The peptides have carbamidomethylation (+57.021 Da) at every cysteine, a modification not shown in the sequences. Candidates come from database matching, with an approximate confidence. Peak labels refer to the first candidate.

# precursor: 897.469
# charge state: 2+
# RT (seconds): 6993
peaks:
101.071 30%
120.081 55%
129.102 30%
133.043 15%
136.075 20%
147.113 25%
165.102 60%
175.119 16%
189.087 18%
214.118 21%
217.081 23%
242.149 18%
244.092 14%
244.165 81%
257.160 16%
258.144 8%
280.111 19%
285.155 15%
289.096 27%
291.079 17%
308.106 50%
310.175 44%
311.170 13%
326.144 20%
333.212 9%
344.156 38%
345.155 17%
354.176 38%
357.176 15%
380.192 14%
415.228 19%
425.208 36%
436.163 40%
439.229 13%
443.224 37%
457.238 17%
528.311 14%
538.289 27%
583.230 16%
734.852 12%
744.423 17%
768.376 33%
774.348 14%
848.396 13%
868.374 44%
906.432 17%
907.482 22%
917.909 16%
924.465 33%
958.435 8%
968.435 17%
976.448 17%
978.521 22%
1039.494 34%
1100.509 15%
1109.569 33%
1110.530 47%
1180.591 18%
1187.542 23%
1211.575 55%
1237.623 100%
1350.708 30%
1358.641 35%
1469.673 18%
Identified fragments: y1 = 147.113, y2 = 244.165, b3 = 214.118, b4 = 285.155, b6 = 443.224, b5-H2O = 354.176, a2 = 129.102, a4 = 257.160, a6 = 415.228, int AIG = 242.149, immonium Y = 136.075
Peptide call: VGGASAIGAMAYGTETIPK
ID confidence: 0.80
Measured neutral mass: 1792.923 Da

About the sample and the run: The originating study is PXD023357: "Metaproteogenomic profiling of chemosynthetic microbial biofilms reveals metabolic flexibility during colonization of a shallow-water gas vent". The sample: organism: microbial mat metagenome (Epsilon- and Gammaproteobacteria); material: filamentous microbial biofilm; setting: shallow-water marine gas vent, about 3 m depth; extract: total protein, Laemmli buffer and urea, in-gel trypsin digest; method: label-free nanoLC-MS/MS, C18, Q Exactive HF, data-dependent acquisition. Cleavage enzyme: trypsin.